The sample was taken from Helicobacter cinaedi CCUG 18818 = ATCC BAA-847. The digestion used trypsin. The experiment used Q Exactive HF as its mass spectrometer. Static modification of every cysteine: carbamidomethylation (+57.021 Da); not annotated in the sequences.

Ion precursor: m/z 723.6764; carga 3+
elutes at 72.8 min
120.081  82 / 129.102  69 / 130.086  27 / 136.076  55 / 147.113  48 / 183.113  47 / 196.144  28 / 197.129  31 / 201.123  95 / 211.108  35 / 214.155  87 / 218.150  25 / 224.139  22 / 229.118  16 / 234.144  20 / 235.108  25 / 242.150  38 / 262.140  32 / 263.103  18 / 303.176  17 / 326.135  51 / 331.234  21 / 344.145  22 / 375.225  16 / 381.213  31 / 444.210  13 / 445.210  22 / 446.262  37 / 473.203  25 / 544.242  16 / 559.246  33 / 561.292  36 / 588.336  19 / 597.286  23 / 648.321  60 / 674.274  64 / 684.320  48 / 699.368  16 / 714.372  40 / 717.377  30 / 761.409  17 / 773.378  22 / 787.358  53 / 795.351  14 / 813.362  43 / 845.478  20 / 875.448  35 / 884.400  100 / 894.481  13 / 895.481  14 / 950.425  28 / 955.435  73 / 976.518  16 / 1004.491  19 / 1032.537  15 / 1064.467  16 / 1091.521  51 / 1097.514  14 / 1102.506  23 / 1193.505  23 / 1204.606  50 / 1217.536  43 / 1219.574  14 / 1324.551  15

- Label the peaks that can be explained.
  147.11: y1 +K | 262.14: y2 +D | 375.23: y3 +L | 588.34: y6 +GGV | 717.38: y7 +E | 845.48: y8 +K | 976.52: y9 +M | 559.25: b5 | 674.27: b6 +D | 787.36: b7 +L | 950.43: b8 +Y | 1064.47: b9 +N | 1193.51: b10 +E | 1324.55: b11 +M | 129.10: y1-H2O | 130.09: y1-NH3 | 699.37: y7-H2O | 344.15: int. N[Deamidated]DL | 136.08: immonium Y

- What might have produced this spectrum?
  {"TREGN[Deamidated]DLYNEMKEGGVLDK": "90%"}

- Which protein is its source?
  ATP synthase subunit beta (atpD, A0AAI8QH18), residues 186 to 204.

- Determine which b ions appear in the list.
  b5, b6, b7, b8, b9, b10 and b11.